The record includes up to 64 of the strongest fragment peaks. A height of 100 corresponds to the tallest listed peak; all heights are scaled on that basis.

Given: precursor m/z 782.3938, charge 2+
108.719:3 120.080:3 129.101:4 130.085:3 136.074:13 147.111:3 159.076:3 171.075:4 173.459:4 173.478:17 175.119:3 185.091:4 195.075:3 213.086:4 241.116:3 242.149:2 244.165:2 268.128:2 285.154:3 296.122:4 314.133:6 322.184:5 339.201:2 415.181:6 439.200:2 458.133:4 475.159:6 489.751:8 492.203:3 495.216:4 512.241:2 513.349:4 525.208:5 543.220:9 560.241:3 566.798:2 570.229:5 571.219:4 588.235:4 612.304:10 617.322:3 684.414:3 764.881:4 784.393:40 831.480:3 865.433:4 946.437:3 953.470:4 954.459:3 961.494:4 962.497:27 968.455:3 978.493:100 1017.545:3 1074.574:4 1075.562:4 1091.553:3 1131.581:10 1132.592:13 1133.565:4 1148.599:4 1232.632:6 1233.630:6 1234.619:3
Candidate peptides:
  [Acetyl]-STTTGGGEFGNPLRK 0.90
PTMs: acetylation on the N-terminus; Theoretical neutral mass: 1562.7689 Da; Error: +2.7 ppm; Matched intensity: 18%; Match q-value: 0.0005; From protein: START domain-containing protein 10 (ROHU_032321, A0A498LGY1); Species: Labeo rohita; Order not fixed by the main ion series: S1-T3, G7-E8, G10-N11, P12-R14
Peaks accounted for:
- 120.080: imm. F
- 129.101: y1-H2O
- 130.085: y1-NH3
- 147.111: y1
- 213.086: b2-H2O
- 314.133: b3-H2O
- 415.181: b4-H2O
- 513.349: y4
- 684.414: y6
- 831.480: y7
- 1017.545: y9
- 1074.574: y10
- 1131.581: y11
- 1132.592: y11 isotope
- 1232.632: y12
- 1233.630: y12 isotope

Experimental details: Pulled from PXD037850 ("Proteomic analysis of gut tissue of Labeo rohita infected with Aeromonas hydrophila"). Species: Labeo rohita. Conditions of this sample: material: intestine tissue; treatment: vehicle (PBS injection); time: 48 hours post infection. The peptides come from proteins digested with trypsin. Spectra were recorded on Orbitrap Fusion using HCD fragmentation.